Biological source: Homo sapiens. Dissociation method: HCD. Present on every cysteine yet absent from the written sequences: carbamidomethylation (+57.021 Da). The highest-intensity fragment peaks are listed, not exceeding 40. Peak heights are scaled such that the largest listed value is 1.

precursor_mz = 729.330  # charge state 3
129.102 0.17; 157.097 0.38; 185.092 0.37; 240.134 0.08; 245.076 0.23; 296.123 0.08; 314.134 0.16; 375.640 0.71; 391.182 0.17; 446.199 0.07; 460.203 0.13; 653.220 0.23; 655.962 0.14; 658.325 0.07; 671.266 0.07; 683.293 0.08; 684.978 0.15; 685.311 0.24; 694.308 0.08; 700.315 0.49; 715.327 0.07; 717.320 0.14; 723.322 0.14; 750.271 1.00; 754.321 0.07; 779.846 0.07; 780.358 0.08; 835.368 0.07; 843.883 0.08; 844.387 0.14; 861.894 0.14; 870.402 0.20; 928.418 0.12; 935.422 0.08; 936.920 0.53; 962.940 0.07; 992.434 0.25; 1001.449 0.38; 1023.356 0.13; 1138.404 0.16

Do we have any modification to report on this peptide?
No, nothing to report.

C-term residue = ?
Aspartate, written D.

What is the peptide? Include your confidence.
SPEGEQEDRPGLHAYEKED
Probability correct: 90%

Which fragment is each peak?
936.920 [y16++], 700.315 [y18+++], 1001.449 [y17++], 157.097 [a2], 185.092 [b2], 992.434 [y17-H2O++], 245.076 [y2-H2O], 391.182 [y3], 314.134 [b3], 723.322 [parent-H2O+++], 844.387 [y14++ isotope], 928.418 [y16-NH3++], 683.293 [y5], 843.883 [y14++], 296.123 [b3-H2O], 779.846 [y13++], 754.321 [y6], 715.327 [y12++], 446.199 [y7++], 835.368 [y14-NH3++]